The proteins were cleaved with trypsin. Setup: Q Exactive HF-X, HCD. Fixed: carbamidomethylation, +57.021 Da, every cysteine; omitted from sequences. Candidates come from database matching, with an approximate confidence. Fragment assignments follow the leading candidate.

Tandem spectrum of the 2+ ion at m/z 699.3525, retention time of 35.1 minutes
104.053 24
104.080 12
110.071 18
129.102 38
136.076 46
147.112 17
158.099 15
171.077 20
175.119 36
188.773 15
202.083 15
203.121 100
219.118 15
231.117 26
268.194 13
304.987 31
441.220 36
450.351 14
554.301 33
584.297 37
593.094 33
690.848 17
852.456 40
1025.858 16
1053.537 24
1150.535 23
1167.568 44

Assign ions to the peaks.
- y_1, 175.12
- y_3, 441.22
- y_4, 554.30
- y_7, 852.46
- y_9, 1053.54
- y_10, 1167.57
- y_10(2+), 584.30
- b_2, 231.12
- a_2, 203.12
- parent-NH3(2+), 690.85
- int(NS), 202.08
- immonium M, 104.05
- immonium H, 110.07

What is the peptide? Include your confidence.
MVNSNGQILHER [99%]

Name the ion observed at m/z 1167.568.
Ion: y_10. m/z: 1167.568. Corresponds to the last 10 residues (NSNGQILHER), charge 1+.

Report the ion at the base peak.
For m/z 203.121, the assignment is a_2: the first 2 residues (MV), charge 1+, minus CO.

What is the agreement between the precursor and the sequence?
Expected m/z 699.3513; deviation +1.7 ppm.

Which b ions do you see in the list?
b2.